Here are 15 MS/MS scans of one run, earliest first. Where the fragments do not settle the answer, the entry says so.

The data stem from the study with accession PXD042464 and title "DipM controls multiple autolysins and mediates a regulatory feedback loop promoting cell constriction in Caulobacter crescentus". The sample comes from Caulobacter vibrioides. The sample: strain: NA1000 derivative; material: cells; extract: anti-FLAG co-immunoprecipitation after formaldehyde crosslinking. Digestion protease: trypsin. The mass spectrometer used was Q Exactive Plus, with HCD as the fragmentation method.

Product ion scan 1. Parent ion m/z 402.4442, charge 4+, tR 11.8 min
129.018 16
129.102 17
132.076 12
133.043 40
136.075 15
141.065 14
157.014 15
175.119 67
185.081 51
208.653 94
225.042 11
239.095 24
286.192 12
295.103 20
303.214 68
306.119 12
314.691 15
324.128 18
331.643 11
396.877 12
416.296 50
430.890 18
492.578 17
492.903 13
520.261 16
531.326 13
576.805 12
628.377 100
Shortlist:
1) MGEHLHNC[Carbamidomethyl]PDLKR [secure]
Mods: carbamidomethylation on C8
Monoisotopic mass: 1605.7504 Da
Mass error: -1.7 ppm
Matched intensity: 67%
Order not shown by the fragments: G2-H4, H6-C8
Interpreted peaks: 175.119 = y1+; 303.214 = y2+; 416.296 = y3+; 208.653 = y3++; 531.326 = y4+; 628.377 = y5+; 314.691 = y5++; 520.261 = y8++; 576.805 = y9++; 492.578 = y12+++; 306.119 = internal GEH-H2O; 324.128 = internal GEH; 133.043 = C(cam) immonium

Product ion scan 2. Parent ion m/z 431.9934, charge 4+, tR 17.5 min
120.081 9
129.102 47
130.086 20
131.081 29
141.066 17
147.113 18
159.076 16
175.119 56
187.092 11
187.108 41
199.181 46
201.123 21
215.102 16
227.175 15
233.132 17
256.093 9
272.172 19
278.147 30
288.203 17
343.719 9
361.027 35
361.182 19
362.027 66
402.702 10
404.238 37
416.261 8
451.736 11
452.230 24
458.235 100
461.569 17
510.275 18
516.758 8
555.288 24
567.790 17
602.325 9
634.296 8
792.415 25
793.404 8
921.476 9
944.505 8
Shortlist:
1) ILSKDKEATLAPPGER [probable]
Mods: none
Monoisotopic mass: 1723.9468 Da
Mass error: -1.4 ppm
Matched intensity: 31%
Order not shown by the fragments: S3-A11, G14-E15
Interpreted peaks: 175.119 = y1+; 361.182 = y3+; 458.235 = y4+; 555.288 = y5+; 278.147 = y5++; 227.175 = b2+; 199.181 = a2+

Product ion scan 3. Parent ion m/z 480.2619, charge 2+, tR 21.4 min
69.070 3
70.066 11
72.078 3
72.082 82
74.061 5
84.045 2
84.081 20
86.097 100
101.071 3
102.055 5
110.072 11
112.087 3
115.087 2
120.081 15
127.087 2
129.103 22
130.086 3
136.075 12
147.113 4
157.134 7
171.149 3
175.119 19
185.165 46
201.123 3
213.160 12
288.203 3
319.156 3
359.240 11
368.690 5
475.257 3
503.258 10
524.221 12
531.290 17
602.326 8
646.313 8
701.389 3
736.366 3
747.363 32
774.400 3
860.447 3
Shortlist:
1) VLTDGDALR [secure]
Mods: none
Monoisotopic mass: 958.5084 Da
Mass error: +0.9 ppm
Matched intensity: 65%
Order not shown by the fragments: G5-D6
Interpreted peaks: 175.119 = y1+; 288.203 = y2+; 359.240 = y3+; 531.290 = y5+; 646.313 = y6+; 747.363 = y7+; 860.447 = y8+; 213.160 = b2+; 185.165 = a2+; 72.082 = V immonium; 74.061 = T immonium; 86.097 = L/I immonium; 112.087 = R-NH3 immonium

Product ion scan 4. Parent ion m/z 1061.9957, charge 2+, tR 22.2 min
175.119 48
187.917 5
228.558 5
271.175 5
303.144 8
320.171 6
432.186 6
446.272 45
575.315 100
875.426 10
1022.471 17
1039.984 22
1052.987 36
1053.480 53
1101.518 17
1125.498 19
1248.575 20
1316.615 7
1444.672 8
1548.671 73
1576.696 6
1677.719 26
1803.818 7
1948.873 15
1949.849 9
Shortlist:
1) YREVMGATNPENADEGTIR [probable]
Mods: none
Monoisotopic mass: 2121.9749 Da
Mass error: +0.9 ppm
Matched intensity: 88%
Order not shown by the fragments: Y1-R2, E3-M5, G6-A7, T8-N9, P10-E11, N12-D14, G16-I18
Interpreted peaks: 175.119 = y1+; 446.272 = y4+; 575.315 = y5+; 875.426 = y8+; 1101.518 = y10+; 1316.615 = y12+; 1444.672 = y14+; 1803.818 = y17+; 320.171 = b2+; 1022.471 = b9+; 1248.575 = b11+; 1548.671 = b14+; 1677.719 = b15+; 1948.873 = b18+; 271.175 = y2-NH3+; 303.144 = b2-NH3+; 432.186 = b3-NH3+; 1052.987 = precursor-H2O++; 1053.480 = precursor-NH3++

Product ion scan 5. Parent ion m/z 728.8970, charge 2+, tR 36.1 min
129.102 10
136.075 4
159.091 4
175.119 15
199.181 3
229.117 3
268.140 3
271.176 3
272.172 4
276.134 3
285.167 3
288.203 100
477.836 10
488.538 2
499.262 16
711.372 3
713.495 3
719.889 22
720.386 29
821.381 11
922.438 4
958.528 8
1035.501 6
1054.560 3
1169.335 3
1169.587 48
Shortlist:
1) QRVDGGAGSLLDLR [probable]
Mods: none
Monoisotopic mass: 1455.7794 Da
Mass error: +0.0 ppm
Matched intensity: 79%
Order not shown by the fragments: Q1-R2, V3-D4, G5-L11
Interpreted peaks: 175.119 = y1+; 288.203 = y2+; 958.528 = y10+; 285.167 = b2+; 499.262 = b4+; 1054.560 = b11+; 1169.587 = b12+; 271.176 = y2-NH3+; 268.140 = b2-NH3+; 719.889 = precursor-H2O++; 720.386 = precursor-NH3++; 229.117 = internal LD

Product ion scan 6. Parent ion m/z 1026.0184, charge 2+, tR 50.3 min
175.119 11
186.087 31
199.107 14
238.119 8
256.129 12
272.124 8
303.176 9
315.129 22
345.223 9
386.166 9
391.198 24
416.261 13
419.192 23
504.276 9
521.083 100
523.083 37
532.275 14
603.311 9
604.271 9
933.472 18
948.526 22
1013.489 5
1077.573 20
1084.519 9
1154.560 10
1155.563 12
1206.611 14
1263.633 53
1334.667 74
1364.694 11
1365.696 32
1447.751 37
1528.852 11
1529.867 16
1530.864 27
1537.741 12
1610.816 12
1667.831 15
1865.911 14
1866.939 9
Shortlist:
1) GQPTGYIAGEEGSGAFIAGLR [secure]
Mods: none
Monoisotopic mass: 2050.0120 Da
Mass error: +5.0 ppm
Matched intensity: 52%
Order not shown by the fragments: G1-Q2, P3-T4, G12-I17, G19-L20
Interpreted peaks: 175.119 = y1+; 345.223 = y3+; 416.261 = y4+; 948.526 = y10+; 1077.573 = y11+; 1206.611 = y12+; 1263.633 = y13+; 1334.667 = y14+; 1447.751 = y15+; 1610.816 = y16+; 1667.831 = y17+; 933.472 = y19++; 186.087 = b2+; 604.271 = b6+; 199.107 = internal PT; 238.119 = internal PTG-H2O; 256.129 = internal PTG; 419.192 = internal PTGY; 532.275 = internal PTGYI; 603.311 = internal PTGYIA

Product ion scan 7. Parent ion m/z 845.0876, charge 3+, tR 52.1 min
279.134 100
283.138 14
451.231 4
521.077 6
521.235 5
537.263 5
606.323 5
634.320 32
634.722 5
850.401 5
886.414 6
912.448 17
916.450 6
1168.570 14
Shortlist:
1) AASELETTTPVAPAPGQPPPDNLPY [uncertain]
Interpreted peaks: 279.134 = y2+; 912.448 = y8+; 886.414 = b9-H2O+; 283.138 = internal PGQ; 451.231 = internal PAPGQ; 521.235 = internal PPPDN; 537.263 = internal PPDNL; 634.320 = internal PPPDNL

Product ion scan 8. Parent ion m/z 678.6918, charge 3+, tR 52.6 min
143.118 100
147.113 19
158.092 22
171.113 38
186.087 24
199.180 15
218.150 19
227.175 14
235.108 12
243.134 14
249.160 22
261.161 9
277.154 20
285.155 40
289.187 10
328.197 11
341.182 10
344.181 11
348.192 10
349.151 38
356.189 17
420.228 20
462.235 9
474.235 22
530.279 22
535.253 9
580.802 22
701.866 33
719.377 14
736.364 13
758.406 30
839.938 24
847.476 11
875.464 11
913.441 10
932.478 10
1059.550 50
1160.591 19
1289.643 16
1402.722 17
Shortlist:
1) GLNAYILETPDKAIDMAAK [secure]
Mods: none
Monoisotopic mass: 2033.0503 Da
Mass error: +1.6 ppm
Matched intensity: 94%
Order not shown by the fragments: G1-L2, P10-D11, A13-I14
Interpreted peaks: 147.113 = y1+; 218.150 = y2+; 289.187 = y3+; 420.228 = y4+; 535.253 = y5+; 719.377 = y7+; 847.476 = y8+; 1059.550 = y10+; 530.279 = y10++; 1160.591 = y11+; 580.802 = y11++; 1289.643 = y12+; 1402.722 = y13+; 701.866 = y13++; 758.406 = y14++; 839.938 = y15++; 875.464 = y16++; 932.478 = y17++; 171.113 = b2+; 285.155 = b3+; 356.189 = b4+; 143.118 = a2+; 328.197 = a4+; 158.092 = internal NA-CO; 186.087 = internal NA; 199.180 = internal IL-CO; 227.175 = internal IL; 235.108 = internal AY; 243.134 = internal LE; 249.160 = internal YI-CO; 277.154 = internal YI; 341.182 = internal PDK; 344.181 = internal LET; 348.192 = internal AYI; 349.151 = internal NAY; 462.235 = internal LNAY

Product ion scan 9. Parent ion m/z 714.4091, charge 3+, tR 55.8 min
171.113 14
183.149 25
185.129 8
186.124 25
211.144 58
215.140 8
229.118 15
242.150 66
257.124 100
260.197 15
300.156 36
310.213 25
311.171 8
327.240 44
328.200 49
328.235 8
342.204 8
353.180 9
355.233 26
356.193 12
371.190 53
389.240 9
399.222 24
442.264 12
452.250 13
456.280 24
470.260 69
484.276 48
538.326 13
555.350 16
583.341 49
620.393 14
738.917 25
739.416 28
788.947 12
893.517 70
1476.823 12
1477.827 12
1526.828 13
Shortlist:
1) AANVPLVPGRPPPPELFELK [probable]
Mods: none
Monoisotopic mass: 2140.2045 Da
Mass error: +0.5 ppm
Matched intensity: 34%
Order not shown by the fragments: A1-N3, P5-V7, P8-F17, L19-K20
Interpreted peaks: 260.197 = y2+; 389.240 = y3+; 1476.823 = y13+; 738.917 = y13++; 893.517 = y16++; 257.124 = b3+; 356.193 = b4+; 328.200 = a4+; 310.213 = internal VPL; 311.171 = internal NVP; 739.416 = y13++ M+1; 1477.827 = y13+ M+1

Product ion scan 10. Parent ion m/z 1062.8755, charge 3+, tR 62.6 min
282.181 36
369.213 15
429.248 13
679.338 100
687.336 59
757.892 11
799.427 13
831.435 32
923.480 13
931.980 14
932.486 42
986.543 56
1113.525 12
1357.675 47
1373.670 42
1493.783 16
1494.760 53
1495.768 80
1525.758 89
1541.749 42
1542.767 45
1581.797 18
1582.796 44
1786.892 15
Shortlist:
1) RKGMDTLALPM[Oxidation]VANFPAPPTEEASTAIWR [uncertain]
Interpreted peaks: 1357.675 = y12+; 679.338 = y12++; 1525.758 = y14+; 1786.892 = y16+; 986.543 = b9+; 757.892 = b14++; 831.435 = b15++; 282.181 = internal ALP

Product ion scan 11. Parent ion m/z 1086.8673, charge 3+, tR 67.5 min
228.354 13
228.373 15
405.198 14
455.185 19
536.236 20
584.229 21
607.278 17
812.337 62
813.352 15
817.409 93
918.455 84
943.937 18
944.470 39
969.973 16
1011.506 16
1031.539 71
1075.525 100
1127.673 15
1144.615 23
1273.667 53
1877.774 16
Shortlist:
1) LREGVEM[Oxidation]IMPGDNAELDVELITPIAMEEK [probable]
Mods: oxidation on M7
Monoisotopic mass: 3257.5870 Da
Mass error: -2.1 ppm
Matched intensity: 77%
Order not shown by the fragments: L1-I8, P10-D17, P23-I24, E27-K29
Interpreted peaks: 405.198 = y3+; 536.236 = y4+; 607.278 = y5+; 817.409 = y7+; 918.455 = y8+; 1031.539 = y9+; 1144.615 = y10+; 1273.667 = y11+; 944.470 = b8+; 1075.525 = b9+; 943.937 = b17++; 455.185 = internal PGDNA; 584.229 = internal PGDNAE

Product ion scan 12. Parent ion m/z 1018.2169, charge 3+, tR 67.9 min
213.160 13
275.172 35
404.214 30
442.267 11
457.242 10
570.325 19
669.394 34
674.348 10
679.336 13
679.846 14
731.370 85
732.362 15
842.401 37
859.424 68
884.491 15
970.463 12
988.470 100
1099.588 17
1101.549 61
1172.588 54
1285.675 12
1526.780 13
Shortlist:
1) LVSAAQVASMKPGSILVDLAIEQGGNVEGAK [probable]
Mods: none
Monoisotopic mass: 3051.6274 Da
Mass error: +0.5 ppm
Matched intensity: 88%
Order not shown by the fragments: L1-V2, S3-A5, A8-D18, G25-V27, G29-K31
Interpreted peaks: 275.172 = y3+; 404.214 = y4+; 674.348 = y7+; 731.370 = y8+; 859.424 = y9+; 988.470 = y10+; 1101.549 = y11+; 1172.588 = y12+; 1285.675 = y13+; 213.160 = b2+; 442.267 = b5+; 570.325 = b6+; 669.394 = b7+; 884.491 = b18++; 842.401 = y9-NH3+; 970.463 = y10-H2O+

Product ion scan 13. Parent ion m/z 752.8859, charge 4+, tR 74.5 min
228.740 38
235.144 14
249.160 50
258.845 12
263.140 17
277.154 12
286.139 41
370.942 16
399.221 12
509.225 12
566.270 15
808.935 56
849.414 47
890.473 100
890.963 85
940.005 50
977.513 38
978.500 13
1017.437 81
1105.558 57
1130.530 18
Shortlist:
1) SANC[Carbamidomethyl]LKNDNIVYIGDLIQKTEAEMLR [probable]
Mods: carbamidomethylation on C4
Monoisotopic mass: 3007.5107 Da
Mass error: +1.3 ppm
Matched intensity: 77%
Order not shown by the fragments: S1-N9, I13-I17, T20-R26
Interpreted peaks: 849.414 = y7+; 977.513 = y8+; 1105.558 = y9+; 808.935 = y14++; 890.473 = y15++; 940.005 = y16++; 1017.437 = b9+; 509.225 = b9++; 1130.530 = b10+; 235.144 = internal VY-CO; 249.160 = internal YI-CO; 263.140 = internal VY; 277.154 = internal YI; 286.139 = internal IGD; 399.221 = internal IGDL

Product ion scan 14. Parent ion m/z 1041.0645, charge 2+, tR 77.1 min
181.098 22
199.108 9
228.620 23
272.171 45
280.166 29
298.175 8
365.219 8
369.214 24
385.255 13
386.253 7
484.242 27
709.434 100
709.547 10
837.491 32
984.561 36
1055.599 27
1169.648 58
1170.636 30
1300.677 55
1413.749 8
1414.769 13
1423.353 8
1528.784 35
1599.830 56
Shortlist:
1) IAPTVADLMNAFQPGAVIPR [secure]
Mods: none
Monoisotopic mass: 2080.1139 Da
Mass error: +0.2 ppm
Matched intensity: 87%
Order not shown by the fragments: I1-V5, P14-V17, P19-R20
Interpreted peaks: 272.171 = y2+; 385.255 = y3+; 709.434 = y7+; 837.491 = y8+; 984.561 = y9+; 1055.599 = y10+; 1169.648 = y11+; 1300.677 = y12+; 1413.749 = y13+; 1528.784 = y14+; 1599.830 = y15+; 365.219 = b4-H2O+; 181.098 = internal PT-H2O; 199.108 = internal PT; 280.166 = internal PTV-H2O; 298.175 = internal PTV; 369.214 = internal APTV; 484.242 = internal PTVAD

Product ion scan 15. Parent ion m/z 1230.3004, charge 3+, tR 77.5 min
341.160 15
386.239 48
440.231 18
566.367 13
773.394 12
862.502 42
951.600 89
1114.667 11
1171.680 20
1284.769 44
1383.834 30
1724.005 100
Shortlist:
1) IIGSTDTEGFIEVAC[Carbamidomethyl]SDGLPGWVLGYPIGVAKPAAK [uncertain]
Interpreted peaks: 386.239 = y4+; 951.600 = y10+; 1114.667 = y11+; 1171.680 = y12+; 1284.769 = y13+; 1383.834 = y14+; 1724.005 = y17+; 862.502 = y17++; 341.160 = internal PGW; 440.231 = internal PGWV; 566.367 = internal PIGVAK